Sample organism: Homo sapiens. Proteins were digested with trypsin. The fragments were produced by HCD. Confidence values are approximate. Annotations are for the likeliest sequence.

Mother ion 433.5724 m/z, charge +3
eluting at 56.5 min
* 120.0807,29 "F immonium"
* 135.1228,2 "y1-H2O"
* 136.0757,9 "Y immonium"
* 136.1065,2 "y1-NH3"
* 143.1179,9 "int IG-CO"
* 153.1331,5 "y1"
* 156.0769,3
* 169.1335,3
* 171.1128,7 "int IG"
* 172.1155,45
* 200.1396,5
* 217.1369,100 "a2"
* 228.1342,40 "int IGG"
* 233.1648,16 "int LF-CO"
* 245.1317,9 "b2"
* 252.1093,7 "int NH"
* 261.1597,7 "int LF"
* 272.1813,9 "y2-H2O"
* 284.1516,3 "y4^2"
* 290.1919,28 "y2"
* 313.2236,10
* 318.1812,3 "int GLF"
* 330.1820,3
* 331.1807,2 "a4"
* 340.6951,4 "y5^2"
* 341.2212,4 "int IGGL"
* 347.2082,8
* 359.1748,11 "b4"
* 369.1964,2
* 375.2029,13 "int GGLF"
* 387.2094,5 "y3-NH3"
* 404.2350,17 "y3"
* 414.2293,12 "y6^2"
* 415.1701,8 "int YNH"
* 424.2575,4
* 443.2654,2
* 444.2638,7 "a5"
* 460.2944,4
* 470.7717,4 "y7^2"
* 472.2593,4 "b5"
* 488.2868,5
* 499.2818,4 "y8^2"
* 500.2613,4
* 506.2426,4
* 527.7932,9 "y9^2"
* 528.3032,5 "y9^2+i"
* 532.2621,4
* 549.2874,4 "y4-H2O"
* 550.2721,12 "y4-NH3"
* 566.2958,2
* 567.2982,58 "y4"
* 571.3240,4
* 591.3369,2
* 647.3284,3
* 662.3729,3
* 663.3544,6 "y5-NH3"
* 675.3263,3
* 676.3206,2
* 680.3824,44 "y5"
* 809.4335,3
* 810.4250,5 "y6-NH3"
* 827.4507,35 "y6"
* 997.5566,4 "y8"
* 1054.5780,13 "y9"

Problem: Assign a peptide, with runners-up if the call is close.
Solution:
1. MIGGLFIYNHK(+6) (99%)